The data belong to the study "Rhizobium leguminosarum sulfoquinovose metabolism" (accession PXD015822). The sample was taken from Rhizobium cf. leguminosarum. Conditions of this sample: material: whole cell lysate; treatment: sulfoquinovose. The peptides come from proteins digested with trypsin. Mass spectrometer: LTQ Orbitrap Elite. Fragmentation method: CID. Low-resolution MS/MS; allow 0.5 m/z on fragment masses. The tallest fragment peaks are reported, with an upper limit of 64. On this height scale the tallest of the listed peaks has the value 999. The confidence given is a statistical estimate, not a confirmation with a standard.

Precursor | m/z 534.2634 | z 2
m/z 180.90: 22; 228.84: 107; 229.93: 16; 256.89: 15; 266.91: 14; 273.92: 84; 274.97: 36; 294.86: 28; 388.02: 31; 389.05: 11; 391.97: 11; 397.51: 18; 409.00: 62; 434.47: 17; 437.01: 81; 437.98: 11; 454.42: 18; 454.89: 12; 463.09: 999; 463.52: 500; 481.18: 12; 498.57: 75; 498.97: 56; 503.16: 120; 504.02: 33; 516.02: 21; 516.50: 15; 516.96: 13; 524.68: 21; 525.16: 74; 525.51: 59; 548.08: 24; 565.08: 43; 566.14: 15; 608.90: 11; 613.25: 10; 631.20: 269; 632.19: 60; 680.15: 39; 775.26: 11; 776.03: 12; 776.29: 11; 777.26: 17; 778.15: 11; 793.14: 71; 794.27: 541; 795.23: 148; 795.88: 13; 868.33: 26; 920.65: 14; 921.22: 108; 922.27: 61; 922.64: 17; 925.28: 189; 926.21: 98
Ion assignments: 463.09 = y7++, 794.27 = y6, 631.20 = y5, 925.28 = y7, 795.23 = y6 13C, 503.16 = y4, 921.22 = b8, 926.21 = y7 13C, 273.92 = b3, 437.01 = b4, 498.57 = y8++, 525.16 = precursor-H2O++, 793.14 = b7, 409.00 = a4, 922.27 = b8 13C, 632.19 = y5 13C, 565.08 = b5, 680.15 = b6, 274.97 = y2, 504.02 = y4 13C, 388.02 = y3, 548.08 = b5-NH3, 566.14 = b5 13C, 437.98 = b4 13C, 389.05 = y3 13C
Proposed peptides:
1. AAMYQDIQK, 0.99
Modifications: none | Theoretical neutral mass: 1066.5117 Da | Error: +0.5 ppm | Cleavages seen: 8 of 8 | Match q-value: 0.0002 | Neutral mass: 1066.512 Da | Stretches of unproven order: none